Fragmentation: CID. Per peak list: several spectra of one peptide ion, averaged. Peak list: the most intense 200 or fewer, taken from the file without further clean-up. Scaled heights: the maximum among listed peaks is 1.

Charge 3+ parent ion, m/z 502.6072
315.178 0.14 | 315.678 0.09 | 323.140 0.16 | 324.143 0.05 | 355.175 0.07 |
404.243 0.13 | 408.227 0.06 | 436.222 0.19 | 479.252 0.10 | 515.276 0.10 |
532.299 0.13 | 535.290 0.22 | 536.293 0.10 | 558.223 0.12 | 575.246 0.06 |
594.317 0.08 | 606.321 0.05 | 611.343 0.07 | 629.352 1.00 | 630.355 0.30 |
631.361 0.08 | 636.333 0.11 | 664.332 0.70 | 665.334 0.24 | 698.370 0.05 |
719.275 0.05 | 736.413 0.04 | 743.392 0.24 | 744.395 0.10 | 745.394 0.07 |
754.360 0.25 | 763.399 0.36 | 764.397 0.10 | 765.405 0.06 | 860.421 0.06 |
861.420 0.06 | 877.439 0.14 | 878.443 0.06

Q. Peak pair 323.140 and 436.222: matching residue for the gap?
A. The two peaks differ by 113.082; this matches leucine or isoleucine (L/I), residue mass 113.084.

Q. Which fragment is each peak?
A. 629.352 (y(6)+); 664.332 (b(6)+); 763.399 (b(7)+); 630.355 (y(6)+ isotope); 665.334 (b(6)+ isotope); 743.392 (y(7)+); 535.290 (b(5)+); 436.222 (b(4)+); 323.140 (b(3)+); 315.178 (y(6)++); 877.439 (b(8)+); 404.243 (y(4)+); 532.299 (y(5)+); 636.333 (a(6)+); 515.276 (y(5)-NH3+); 479.252 (internal HIVE); 764.397 (b(7)+ isotope); 536.293 (b(5)+ isotope); 744.395 (y(7)+ isotope); 315.678 (y(6)++ isotope); 631.361 (y(6)+ 2nd isotope); 745.394 (y(7)+ 2nd isotope); 611.343 (y(6)-H2O+); 860.421 (b(8)-NH3+); 861.420 (b(8)-NH3+ isotope); 408.227 (a(4)+); 765.405 (b(7)+ 2nd isotope); 878.443 (b(8)+ isotope); 324.143 (b(3)+ isotope)

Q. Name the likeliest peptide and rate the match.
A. GQHIVEVNPQGISK
ID confidence: confident, 99%

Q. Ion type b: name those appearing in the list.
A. b3, b4, b5, b6, b7 and b8.

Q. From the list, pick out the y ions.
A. y4, y5, y6 and y7.

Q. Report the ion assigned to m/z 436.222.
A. The m/z 436.222 peak is b(4)+, meaning the first 4 residues (GQHI), charge 1+.